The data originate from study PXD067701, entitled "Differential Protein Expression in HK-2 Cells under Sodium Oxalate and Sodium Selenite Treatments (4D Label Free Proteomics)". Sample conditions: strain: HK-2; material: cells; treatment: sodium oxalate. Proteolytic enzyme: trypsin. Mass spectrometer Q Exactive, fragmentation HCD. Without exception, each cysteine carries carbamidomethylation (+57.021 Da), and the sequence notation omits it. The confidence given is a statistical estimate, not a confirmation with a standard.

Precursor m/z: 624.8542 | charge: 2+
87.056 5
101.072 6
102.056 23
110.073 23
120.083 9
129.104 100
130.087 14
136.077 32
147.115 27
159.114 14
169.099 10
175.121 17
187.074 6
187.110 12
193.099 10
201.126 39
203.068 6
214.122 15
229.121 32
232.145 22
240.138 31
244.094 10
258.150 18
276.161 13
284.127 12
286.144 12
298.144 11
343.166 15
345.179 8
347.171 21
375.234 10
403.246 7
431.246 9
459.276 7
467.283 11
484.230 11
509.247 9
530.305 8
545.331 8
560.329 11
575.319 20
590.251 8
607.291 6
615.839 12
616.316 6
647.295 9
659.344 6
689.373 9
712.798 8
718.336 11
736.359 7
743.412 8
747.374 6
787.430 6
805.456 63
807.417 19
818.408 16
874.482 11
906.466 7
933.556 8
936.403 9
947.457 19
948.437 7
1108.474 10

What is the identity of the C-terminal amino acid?
K, lysine.

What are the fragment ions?
102.06: imm E
129.10: y1-H2O
130.09: y1-NH3
136.08: imm Y
147.12: y1
159.11: a2
169.10: b2-H2O
187.11: b2
258.15: y2-H2O
276.16: y2
298.14: b3-H2O
345.18: internal SEK
375.23: y3
467.28: y8++
530.31: internal PYGIV
545.33: y5
575.32: y10++
615.84: p-H2O++
659.34: internal PYGIVE
805.46: y7
874.48: b8
933.56: y8

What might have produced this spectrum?
VSEKPYGIVEK (prob. 0.99)

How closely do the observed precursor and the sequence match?
Error +14.2 ppm vs. calculated m/z 624.8454.

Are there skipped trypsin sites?
Missed sites: 0.